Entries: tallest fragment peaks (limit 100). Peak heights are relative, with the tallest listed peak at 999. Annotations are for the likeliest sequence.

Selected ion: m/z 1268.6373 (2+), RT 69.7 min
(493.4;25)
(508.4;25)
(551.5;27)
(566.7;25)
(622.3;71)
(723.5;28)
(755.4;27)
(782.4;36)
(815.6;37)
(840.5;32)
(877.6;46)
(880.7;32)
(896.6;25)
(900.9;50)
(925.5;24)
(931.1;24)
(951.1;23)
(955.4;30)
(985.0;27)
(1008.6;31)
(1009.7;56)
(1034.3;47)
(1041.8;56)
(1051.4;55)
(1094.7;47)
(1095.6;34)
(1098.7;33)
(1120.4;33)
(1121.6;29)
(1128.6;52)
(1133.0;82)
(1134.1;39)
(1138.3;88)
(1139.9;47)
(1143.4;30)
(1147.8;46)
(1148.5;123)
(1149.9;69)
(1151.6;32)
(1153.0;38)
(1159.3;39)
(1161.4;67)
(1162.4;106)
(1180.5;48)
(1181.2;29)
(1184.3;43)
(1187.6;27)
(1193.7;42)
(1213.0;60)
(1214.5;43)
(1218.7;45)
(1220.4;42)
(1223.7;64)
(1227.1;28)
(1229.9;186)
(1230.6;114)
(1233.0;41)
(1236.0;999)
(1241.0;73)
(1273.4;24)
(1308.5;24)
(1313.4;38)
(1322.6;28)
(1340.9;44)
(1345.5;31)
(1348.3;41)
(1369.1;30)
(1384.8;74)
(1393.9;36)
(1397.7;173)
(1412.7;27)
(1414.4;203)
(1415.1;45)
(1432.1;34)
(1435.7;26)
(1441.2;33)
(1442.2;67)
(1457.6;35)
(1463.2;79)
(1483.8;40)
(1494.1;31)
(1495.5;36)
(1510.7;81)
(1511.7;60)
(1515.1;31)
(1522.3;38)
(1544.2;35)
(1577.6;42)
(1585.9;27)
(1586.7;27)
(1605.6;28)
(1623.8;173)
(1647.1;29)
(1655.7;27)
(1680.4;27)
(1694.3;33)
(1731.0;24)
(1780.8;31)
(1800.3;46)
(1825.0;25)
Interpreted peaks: y6 (622.3), b9-H2O (782.4), y8 (840.5), y9 (955.4), b11-H2O (1008.6), y22²⁺ (1148.5), y12-H2O (1322.6), y13 (1397.7), y14 (1510.7), y14+i (1511.7), y15 (1623.8)
Peptide call: GAILGTEASIILGQEQDAFAGGFDR (very likely, 90%)
Mods: none | Precursor mass error: -0.2 ppm | Explained intensity: 15% | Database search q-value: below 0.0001 | Species: Bos taurus | Neutral mass: 2535.260 Da | Residues the ladder does not order: G1-I3, L4-I10, G13-Q16, A18-F19, A20-R25

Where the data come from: Organism(s): Bos taurus. The sample: material: granulosa cells; setting: small antral follicles 3-6 mm; extract: SDS-PAGE 10 bands, in-gel trypsin digest. Proteolysis was carried out with trypsin. Acquisition was done on LTQ Orbitrap Velos. Fragment tolerance: 0.5 m/z.